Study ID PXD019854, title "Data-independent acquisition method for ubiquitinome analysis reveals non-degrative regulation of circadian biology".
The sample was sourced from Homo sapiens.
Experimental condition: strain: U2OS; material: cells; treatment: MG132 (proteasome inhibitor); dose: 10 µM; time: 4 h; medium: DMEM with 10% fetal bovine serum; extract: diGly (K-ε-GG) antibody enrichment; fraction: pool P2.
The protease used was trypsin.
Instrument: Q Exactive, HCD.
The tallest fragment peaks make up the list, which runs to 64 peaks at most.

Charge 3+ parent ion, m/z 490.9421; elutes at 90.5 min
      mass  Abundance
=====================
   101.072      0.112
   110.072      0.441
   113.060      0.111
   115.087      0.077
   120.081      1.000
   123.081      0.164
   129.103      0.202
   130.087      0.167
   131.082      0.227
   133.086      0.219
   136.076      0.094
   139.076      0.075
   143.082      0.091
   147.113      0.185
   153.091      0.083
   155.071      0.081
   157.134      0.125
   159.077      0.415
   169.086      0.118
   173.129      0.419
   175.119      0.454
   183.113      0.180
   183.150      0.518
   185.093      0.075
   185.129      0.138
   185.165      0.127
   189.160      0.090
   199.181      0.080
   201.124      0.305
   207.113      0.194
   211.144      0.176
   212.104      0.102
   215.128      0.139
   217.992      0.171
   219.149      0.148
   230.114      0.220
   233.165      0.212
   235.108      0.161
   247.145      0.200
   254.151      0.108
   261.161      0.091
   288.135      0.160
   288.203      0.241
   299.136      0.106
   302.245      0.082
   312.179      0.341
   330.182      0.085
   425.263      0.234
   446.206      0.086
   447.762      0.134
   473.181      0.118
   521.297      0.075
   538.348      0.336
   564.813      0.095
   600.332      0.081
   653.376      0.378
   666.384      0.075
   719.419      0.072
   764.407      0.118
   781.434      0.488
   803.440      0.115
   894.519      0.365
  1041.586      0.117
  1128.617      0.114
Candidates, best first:
1) ISAASFLQDLIHR (confidence 99%)
PTMs: none | Bonds covered: 11 of 12 | Taxon: Homo sapiens | Measured neutral mass: 1469.804 Da | Termini: one end was not made by the enzyme | Residues whose order the peaks leave open: I1-S2
Peak identities: immonium Q 101.072; immonium H 110.072; internal AA-CO 115.087; immonium F 120.081; internal SA-CO 131.082; internal AA 143.082; internal SA 159.077; a2+ 173.129; y1+ 175.119; b2-H2O+ 183.113; b2+ 201.124; internal SF-CO 207.113; internal SAA-H2O 212.104; internal SAA 230.114; internal SF 235.108; b3-H2O+ 254.151; y4-NH3++ 261.161; y2+ 312.179; y3+ 425.263; y7++ 447.762; y8++ 521.297; y4+ 538.348; y9++ 564.813; y10++ 600.332; y5+ 653.376; y6-NH3+ 764.407; y6+ 781.434; y7+ 894.519; y8+ 1041.586; y9+ 1128.617